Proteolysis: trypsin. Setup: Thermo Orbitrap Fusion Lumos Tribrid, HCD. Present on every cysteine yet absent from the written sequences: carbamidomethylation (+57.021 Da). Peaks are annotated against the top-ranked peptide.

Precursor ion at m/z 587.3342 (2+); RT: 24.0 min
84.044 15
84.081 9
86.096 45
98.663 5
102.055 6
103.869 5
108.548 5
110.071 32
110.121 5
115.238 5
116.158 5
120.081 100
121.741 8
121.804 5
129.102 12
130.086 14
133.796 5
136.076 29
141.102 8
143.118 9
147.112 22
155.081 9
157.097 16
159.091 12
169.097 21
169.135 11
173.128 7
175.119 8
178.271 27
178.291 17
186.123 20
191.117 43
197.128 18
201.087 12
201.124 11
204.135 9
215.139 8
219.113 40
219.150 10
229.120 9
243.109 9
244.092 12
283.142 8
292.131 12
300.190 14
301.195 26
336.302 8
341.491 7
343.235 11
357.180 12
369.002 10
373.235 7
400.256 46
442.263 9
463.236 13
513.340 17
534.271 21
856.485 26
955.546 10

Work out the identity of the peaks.
imm. Q-NH3	84.044
imm. K-NH3	84.081
imm. L/I	86.096
imm. F	120.081
y1-H2O	129.102
y1-NH3	130.086
y1	147.112
a2	191.117
b2	219.113
y3	343.235
y4	400.256
y5	513.340
y8	856.485
y9	955.546

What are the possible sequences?
FAVTNQIGPVK (confidence 0.99)

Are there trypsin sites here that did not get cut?
It has none.

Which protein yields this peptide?
Nidogen-2 (NID2, Q14112), residues 742 to 752.

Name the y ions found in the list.
y1, y3, y4, y5, y8 and y9.